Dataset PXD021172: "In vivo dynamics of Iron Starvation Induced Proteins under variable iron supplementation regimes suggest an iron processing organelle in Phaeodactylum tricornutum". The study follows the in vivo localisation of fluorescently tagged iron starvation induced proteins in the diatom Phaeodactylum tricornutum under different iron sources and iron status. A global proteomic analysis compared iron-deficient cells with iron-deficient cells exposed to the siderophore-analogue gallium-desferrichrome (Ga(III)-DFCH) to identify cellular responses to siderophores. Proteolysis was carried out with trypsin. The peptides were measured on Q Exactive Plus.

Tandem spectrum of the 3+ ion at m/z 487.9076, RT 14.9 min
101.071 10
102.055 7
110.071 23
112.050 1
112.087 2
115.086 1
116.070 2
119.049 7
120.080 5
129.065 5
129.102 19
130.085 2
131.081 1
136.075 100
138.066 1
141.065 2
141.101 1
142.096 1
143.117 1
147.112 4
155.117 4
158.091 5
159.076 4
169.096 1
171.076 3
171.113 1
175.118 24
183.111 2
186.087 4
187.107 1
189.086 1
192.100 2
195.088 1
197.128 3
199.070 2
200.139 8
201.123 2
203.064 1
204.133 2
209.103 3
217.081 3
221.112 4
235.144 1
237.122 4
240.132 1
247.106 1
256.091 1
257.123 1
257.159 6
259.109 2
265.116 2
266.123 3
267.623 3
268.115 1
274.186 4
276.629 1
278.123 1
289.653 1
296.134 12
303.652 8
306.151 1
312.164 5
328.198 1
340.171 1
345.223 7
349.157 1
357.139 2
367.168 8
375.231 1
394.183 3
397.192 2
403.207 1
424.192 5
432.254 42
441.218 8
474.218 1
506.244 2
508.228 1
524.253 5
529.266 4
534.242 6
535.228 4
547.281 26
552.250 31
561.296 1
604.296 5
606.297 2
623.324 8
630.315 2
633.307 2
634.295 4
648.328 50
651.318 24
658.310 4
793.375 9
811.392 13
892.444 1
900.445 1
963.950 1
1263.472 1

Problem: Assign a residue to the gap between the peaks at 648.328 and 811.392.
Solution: Gap: 163.064 | Match: tyrosine (Y) | Residue mass: 163.063

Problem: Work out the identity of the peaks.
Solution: [(175.118, "y1 +R"), (274.186, "y2 +V"), (345.223, "y3 +A"), (432.254, "y4 +S"), (547.281, "y5 +D"), (648.328, "y6 +T"), (811.392, "y7 +Y"), (159.076, "b2 +TG"), (296.134, "b3 +H"), (367.168, "b4 +A"), (424.192, "b5 +G"), (552.250, "b6 +Q"), (276.629, "b6^2+"), (651.318, "b7 +V"), (158.091, "y1-NH3"), (257.159, "y2-NH3"), (328.198, "y3-NH3"), (529.266, "y5-H2O"), (630.315, "y6-H2O"), (793.375, "y7-H2O"), (397.192, "y7-H2O^2+"), (892.444, "y8-H2O"), (141.065, "b2-H2O"), (278.123, "b3-H2O"), (349.157, "b4-H2O"), (534.242, "b6-H2O"), (535.228, "b6-NH3"), (267.623, "b6-H2O^2+"), (268.115, "b6-NH3^2+"), (633.307, "b7-H2O"), (634.295, "b7-NH3"), (131.081, "a2"), (524.253, "a6"), (623.324, "a7"), (129.065, "AG internal"), (143.117, "AV-CO internal"), (171.113, "AV internal"), (186.087, "GQ internal"), (189.086, "TD-CO internal"), (195.088, "GH internal"), (199.070, "TD-H2O internal"), (203.064, "DS internal"), (209.103, "HA internal"), (217.081, "TD internal"), (237.122, "YT-CO internal"), (247.106, "YT-H2O internal"), (257.123, "AGQ internal"), (265.116, "YT internal"), (266.123, "GHA internal"), (394.183, "HAGQ internal"), (101.071, "imm. Q"), (110.071, "imm. H"), (112.087, "imm. R-NH3"), (136.075, "imm. Y")]

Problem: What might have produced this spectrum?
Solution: TGHAGQVYTDSAVR
Probability: 99%